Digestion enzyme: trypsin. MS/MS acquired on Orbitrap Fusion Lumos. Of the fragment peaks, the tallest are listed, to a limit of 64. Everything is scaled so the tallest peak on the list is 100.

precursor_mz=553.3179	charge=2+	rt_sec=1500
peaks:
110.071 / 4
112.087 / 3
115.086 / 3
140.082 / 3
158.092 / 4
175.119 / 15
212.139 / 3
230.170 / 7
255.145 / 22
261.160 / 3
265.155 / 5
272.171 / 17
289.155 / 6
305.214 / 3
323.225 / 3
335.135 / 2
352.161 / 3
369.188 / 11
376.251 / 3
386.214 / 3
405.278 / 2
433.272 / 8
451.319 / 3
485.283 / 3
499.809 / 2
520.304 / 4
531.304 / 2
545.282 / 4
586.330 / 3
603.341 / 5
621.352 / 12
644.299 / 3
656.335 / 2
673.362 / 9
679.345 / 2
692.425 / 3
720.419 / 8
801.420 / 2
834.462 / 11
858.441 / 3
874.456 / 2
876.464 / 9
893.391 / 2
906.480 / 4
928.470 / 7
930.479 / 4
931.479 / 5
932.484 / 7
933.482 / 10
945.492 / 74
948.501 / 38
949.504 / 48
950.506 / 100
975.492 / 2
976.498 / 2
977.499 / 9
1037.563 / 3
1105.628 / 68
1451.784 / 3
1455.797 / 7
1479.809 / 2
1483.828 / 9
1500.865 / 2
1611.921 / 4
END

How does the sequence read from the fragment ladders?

Precursor (2+) at m/z 553.3179: neutral mass 1104.621 Da.

y ions read from the C-terminal end; the starting point is water plus a proton (19.018):
y1 175.119: +156.101 = R
y2 272.171: +97.052 = P
y3 386.214: +114.043 = N
y4 485.283: +99.069 = V
y5 586.330: +101.047 = T
y6 673.362: +87.032 = S
Beyond the last y ion, up to the whole peptide (MH+): 432.27 = Q with the terminal +304.21

b ladder, starting at 1.007 for a proton, read from the N-terminus:
b1 433.272: +432.265 = Q with the terminal +304.21
b2 520.304: +87.032 = S
b3 621.352: +101.048 = T
b4 720.419: +99.067 = V
b5 834.462: +114.043 = N
Spacing between the final b ion and MH+ minus water: 253.16 = tentatively P + R, order unknown

The matching sequence is [TMTpro]-QSTVNPR, which has a calculated mass of 1104.621 Da.

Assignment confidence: 99%
Peak assignments: immonium R-NH3 (112.09); y1-NH3 (158.09); y1 (175.12); y2-NH3 (255.15); y2 (272.17); cleaved tag (305.21); y3-NH3 (369.19); y3 (386.21); a1 (405.28); b1 (433.27); y4 (485.28); b2 (520.30); y5 (586.33); b3-H2O (603.34); b3 (621.35); y6-NH3 (656.34); y6 (673.36); a4 (692.43); b4 (720.42); b5 (834.46); precursor (1105.63)